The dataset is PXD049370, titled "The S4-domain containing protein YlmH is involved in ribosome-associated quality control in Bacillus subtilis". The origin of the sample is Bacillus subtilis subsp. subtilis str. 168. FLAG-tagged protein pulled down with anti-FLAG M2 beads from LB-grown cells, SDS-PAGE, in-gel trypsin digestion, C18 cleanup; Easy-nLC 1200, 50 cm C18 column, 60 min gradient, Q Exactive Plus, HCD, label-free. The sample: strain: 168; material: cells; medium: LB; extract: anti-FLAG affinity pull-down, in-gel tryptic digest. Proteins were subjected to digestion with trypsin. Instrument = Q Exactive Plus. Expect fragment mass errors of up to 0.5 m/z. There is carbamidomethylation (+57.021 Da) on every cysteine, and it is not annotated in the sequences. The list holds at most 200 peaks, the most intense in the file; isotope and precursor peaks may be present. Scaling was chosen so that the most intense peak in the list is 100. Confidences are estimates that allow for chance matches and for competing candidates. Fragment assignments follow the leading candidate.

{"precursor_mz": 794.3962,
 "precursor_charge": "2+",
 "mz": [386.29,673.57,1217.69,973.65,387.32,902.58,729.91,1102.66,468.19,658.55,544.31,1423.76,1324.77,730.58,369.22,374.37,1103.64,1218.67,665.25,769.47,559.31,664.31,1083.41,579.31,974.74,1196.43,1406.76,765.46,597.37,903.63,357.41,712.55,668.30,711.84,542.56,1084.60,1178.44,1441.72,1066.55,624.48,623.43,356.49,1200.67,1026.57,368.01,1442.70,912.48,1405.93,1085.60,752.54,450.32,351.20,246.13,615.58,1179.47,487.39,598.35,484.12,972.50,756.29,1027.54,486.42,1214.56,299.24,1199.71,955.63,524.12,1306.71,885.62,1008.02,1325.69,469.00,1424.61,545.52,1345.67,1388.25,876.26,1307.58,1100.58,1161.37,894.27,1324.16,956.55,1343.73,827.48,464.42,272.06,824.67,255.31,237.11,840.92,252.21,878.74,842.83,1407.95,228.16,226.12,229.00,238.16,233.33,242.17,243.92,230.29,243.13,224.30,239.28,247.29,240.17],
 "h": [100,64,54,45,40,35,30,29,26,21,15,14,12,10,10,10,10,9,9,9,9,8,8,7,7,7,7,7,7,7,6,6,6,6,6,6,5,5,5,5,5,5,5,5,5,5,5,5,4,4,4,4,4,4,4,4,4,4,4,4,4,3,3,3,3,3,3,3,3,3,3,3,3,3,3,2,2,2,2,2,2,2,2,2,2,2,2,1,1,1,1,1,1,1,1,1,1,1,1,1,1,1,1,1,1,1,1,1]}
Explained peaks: 374.37 [y3]; 487.39 [y4]; 544.31 [y5]; 658.55 [y6]; 902.58 [y8]; 973.65 [y9]; 1102.66 [y10]; 1217.69 [y11]; 1345.67 [y12]; 673.57 [y12^2]; 729.91 [y13^2]; 486.42 [b4]; 1441.72 [b13]; 357.41 [y3-17]; 769.47 [y7-18]; 885.62 [y8-17]; 955.63 [y9-18]; 1199.71 [y11-18]; 1200.67 [y11-17]; 597.37 [b5-18]; 912.48 [b8-18]; 1026.57 [b9-18]; 1324.77 [b12-18]; 1423.76 [b13-18]; 903.63 [y8 13C]; 974.74 [y9 13C]; 1103.64 [y10 13C]; 1218.67 [y11 13C]; 1424.61 [b13-18 13C]; 1442.70 [b13 13C]
Sequence: EIKDQ(+0.98)ADENGIQVK (0.99)
Modified residues: deamidation on Q5 | Formula: C66H110N18O27 | Mass error: -0.6 ppm | Share of listed intensity explained: 50% | Cleavages seen: 11 of 13 | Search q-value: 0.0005 | Species: Bacillus subtilis | Measured neutral mass: 1586.778 Da